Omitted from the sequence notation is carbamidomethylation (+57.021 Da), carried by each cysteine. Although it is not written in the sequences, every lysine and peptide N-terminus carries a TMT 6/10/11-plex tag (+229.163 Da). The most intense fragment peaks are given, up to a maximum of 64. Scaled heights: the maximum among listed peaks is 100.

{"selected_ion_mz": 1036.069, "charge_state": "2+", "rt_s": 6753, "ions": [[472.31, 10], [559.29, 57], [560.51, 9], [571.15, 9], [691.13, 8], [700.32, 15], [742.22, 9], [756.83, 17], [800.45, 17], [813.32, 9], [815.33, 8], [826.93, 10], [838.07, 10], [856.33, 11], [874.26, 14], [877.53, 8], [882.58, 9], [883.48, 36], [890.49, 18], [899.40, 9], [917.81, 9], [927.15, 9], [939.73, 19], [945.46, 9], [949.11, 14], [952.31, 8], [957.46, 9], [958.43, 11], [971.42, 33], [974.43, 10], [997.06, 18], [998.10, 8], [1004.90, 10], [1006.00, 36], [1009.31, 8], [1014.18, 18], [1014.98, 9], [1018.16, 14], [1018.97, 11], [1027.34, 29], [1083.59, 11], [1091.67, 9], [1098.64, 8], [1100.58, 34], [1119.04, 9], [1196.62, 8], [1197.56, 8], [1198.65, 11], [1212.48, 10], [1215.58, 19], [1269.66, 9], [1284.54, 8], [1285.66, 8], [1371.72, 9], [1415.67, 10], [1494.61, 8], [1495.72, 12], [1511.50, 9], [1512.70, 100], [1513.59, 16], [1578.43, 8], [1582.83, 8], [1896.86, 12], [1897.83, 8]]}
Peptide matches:
* LEVERDNLAQDLATVR [very high, 99%]
Mods: only the fixed ones
Monoisotopic mass: 2070.1272 Da
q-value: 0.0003
Protein's organism: Homo sapiens
Measured neutral mass: 2070.123 Da
Residues the ladder does not order: L1-E2, N7-L8, Q10-D11, A13-T14
What each peak is:
b2: 472.31
y5: 559.29
b3: 571.15
b4: 700.32
b11^2: 756.83
y14^2: 800.45
b12^2: 813.32
y8-NH3 or b5: 856.33
b14^2: 899.40
b15^2: 949.11
b6: 971.42
y10: 1100.58
b8: 1198.65
y11: 1215.58
b9: 1269.66
y12: 1371.72
b11-H2O: 1494.61
b11-NH3: 1495.72
b11: 1512.70
b11+i: 1513.59
b15: 1896.86
b15+i: 1897.83

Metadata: This sample is of Homo sapiens origin. Enzyme: trypsin. The mass spectrometer used was Orbitrap Fusion, with CID as the fragmentation method. The fragment scans are low resolution (about ±0.5 m/z).